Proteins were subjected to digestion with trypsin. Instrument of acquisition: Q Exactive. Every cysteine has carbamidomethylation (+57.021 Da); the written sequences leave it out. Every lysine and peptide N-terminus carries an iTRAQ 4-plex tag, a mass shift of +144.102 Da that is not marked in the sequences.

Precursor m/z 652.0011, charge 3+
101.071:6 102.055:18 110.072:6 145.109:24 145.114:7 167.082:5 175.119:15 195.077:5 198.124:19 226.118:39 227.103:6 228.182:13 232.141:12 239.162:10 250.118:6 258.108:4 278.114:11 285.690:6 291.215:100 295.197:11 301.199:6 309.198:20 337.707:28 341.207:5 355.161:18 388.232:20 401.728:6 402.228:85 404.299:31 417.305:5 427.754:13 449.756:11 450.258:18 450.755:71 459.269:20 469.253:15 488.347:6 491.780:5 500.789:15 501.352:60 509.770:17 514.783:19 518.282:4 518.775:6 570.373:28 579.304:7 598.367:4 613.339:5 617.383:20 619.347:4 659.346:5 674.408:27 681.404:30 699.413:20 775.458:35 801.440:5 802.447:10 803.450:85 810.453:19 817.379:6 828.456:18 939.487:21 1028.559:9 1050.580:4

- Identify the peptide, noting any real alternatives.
  * KAEGEPQEES[Phospho]PLK	99%

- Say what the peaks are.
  {"291.215": "y1 +K", "404.299": "y2 +L", "501.352": "y3 +P", "417.305": "b1 +K", "488.347": "b2 +A", "617.383": "b3 +E", "309.198": "b3^2", "674.408": "b4 +G", "337.707": "b4^2", "803.450": "b5 +E", "402.228": "b5^2", "450.755": "b6^2 +P", "1028.559": "b7 +Q", "514.783": "b7^2", "579.304": "b8^2 +E", "570.373": "y4-98", "285.690": "y4-98^2", "699.413": "y5-98", "828.456": "y6-98", "775.458": "a5", "619.347": "parent-98^3", "198.124": "internal PQ-28", "226.118": "internal PQ", "227.103": "internal EP", "258.108": "internal QE", "355.161": "internal EPQ", "101.071": "immonium Q", "102.055": "immonium E", "145.109": "whole tag"}

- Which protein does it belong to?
  Bcl-2-associated transcription factor 1 (Bclaf1, Q8K019), residues 168 to 180.

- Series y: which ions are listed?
  y1, y2 and y3.

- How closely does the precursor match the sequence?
  By calculation the m/z is 652.0013, which means an error of -0.4 ppm.

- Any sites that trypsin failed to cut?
  Uncut after K1; total 1.